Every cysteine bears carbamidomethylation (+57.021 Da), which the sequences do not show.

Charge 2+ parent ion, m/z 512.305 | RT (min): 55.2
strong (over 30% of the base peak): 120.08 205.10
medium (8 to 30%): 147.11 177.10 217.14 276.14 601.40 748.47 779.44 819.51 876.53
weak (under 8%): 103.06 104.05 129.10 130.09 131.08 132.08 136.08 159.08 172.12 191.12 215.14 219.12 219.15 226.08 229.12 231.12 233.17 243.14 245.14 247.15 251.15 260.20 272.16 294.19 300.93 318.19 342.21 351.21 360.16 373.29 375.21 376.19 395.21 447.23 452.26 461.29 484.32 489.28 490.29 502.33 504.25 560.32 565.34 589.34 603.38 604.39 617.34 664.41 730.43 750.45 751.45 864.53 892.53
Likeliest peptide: FGAFVEIIK (99%)
PTMs: none; Calculated mass: 1022.5801 Da; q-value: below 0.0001; Organism: Carnobacterium divergens; Measured neutral mass: 1022.595 Da; Order not fixed by the main ion series: none
Fragment annotation: 120.08 = immonium F | 129.10 = y1-H2O+ | 130.09 = y1-NH3+ | 147.11 = y1+ | 177.10 = a2+ | 191.12 = int(AF-CO) | 205.10 = b2+ | 215.14 = int(EI-CO) | 219.12 = int(AF) | 219.15 = int(FV-CO) | 229.12 = int(VE) | 243.14 = int(EI) | 247.15 = int(FV) | 260.20 = y2+ | 276.14 = b3+ | 318.19 = int(AFV) | 342.21 = int(VEI) | 373.29 = y3+ | 375.21 = int(GAFV) | 376.19 = int(FVE) | 447.23 = int(AFVE) | 484.32 = y4-H2O+ | 489.28 = int(FVEI) | 502.33 = y4+ | 601.40 = y5+ | 748.47 = y6+ | 819.51 = y7+ | 876.53 = y8+
Probable second peptide in the scan: MIDVLTGFK [z=2] - 245.14 = b2+ | 294.19 = y2+ | 351.21 = y3+ | 360.16 = b3+ | 452.26 = y4+ | 565.34 = y5+ | 664.41 = y6+ | 779.44 = y7+ | 892.53 = y8+

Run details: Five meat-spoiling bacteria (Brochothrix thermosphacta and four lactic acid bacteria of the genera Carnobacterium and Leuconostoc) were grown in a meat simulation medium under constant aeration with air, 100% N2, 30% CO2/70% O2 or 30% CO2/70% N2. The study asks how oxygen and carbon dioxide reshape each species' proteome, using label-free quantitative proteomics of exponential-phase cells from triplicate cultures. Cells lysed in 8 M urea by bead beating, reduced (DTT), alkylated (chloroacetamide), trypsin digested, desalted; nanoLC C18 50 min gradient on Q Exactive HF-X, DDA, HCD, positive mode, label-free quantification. The digestion used trypsin. Precursors were fragmented using HCD; instrument: Q Exactive HF-X.